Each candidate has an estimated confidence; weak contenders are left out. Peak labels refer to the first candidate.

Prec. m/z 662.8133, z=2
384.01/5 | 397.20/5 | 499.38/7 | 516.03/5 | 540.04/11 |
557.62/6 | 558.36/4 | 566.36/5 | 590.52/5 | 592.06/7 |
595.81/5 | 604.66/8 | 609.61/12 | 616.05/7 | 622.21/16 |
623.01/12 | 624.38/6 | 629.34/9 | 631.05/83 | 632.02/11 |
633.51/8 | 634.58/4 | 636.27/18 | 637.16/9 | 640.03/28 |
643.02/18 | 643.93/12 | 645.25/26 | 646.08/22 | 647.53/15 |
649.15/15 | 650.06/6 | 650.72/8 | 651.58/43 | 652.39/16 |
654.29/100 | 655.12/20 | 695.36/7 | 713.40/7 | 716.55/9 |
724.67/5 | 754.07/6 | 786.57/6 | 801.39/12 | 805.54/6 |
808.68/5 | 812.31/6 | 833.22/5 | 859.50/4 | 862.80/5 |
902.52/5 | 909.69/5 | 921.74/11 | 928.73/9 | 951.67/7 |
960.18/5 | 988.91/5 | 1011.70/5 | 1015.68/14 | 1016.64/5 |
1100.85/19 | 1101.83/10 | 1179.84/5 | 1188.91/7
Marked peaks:
m/z 654.29: prec-H2O++
m/z 1015.68: b10
m/z 624.38: y5-NH3
m/z 397.20: b4
m/z 1016.64: b10 iso1
m/z 902.52: b9
Assignment: HSATTGEM[Oxidation]AIYK (90%)
Modified residues: oxidation on M8
Monoisotopic mass: 1323.6129 Da
Precursor mass error: -0.6 ppm
Bond coverage: 3 of 11
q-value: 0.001
Observed mass: 1323.612 Da

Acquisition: Species sampled: Selaginella moellendorffii. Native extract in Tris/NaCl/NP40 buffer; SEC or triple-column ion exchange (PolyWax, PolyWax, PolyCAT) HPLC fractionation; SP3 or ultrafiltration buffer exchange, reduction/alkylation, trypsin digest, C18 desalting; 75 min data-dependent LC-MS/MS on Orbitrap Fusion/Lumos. Sample conditions: run type: fraction series; material: green tissue; extract: native protein extract, size exclusion chromatography; fraction: SEC fraction 23. The protease used was trypsin. Spectrometer: Orbitrap Fusion Lumos. Fragments were measured at unit resolution, so match them within 0.5 m/z.